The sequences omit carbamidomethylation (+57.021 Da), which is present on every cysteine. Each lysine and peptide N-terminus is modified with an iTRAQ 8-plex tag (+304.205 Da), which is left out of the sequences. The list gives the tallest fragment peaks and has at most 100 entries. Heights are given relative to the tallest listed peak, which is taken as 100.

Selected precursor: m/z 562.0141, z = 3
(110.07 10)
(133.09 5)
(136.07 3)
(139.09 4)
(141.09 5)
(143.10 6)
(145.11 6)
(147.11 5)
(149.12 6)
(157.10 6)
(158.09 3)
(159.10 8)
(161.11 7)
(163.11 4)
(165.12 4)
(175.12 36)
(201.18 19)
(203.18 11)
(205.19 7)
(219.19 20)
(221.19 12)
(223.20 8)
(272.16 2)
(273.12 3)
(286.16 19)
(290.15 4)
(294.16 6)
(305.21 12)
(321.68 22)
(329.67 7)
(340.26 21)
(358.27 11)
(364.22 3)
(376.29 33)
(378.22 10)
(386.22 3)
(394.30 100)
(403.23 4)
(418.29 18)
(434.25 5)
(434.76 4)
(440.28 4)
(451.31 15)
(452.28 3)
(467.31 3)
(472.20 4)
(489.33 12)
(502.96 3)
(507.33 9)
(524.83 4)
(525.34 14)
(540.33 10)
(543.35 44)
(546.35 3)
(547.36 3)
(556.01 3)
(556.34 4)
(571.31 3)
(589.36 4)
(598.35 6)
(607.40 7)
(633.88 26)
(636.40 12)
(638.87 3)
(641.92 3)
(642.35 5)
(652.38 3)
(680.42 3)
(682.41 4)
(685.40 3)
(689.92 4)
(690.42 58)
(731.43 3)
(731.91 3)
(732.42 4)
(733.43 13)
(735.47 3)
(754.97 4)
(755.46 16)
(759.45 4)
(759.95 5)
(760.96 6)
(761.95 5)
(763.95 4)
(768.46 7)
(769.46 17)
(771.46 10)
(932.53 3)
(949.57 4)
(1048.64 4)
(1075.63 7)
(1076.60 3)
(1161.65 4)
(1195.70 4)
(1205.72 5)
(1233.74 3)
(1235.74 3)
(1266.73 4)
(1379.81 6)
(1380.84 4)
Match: LAFVNKLDR (99%)
PTMs: only the fixed ones | Precursor mass error: -5.2 ppm | Intensity explained: 20% | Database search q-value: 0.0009 | Protein: Tr-type G domain-containing protein (PHATRDRAFT_44833, B7FVT4) | Species: Phaeodactylum tricornutum | Measured neutral mass: 1683.020 Da | Stretches of unproven order: N5-K6
Annotated peaks:
158.09 y1-NH3
175.12 y1
273.12 y2-NH3
290.15 y2
305.21 whole tag
403.23 y3
418.29 b1
489.33 b2
524.83 y6++
556.01 prec-H2O+++
556.34 prec-NH3+++
589.36 y7-H2O++
598.35 y7++
633.88 y8++
636.40 b3
735.47 b4
755.46 b8++
932.53 y5-NH3
949.57 y5
1048.64 y6
1195.70 y7
1266.73 y8

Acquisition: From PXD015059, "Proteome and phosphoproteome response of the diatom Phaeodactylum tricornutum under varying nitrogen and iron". The analysed material came from Phaeodactylum tricornutum. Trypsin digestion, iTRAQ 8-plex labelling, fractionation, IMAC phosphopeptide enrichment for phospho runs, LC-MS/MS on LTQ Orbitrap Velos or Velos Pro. The digesting enzyme was trypsin. The instrument was LTQ Orbitrap Velos.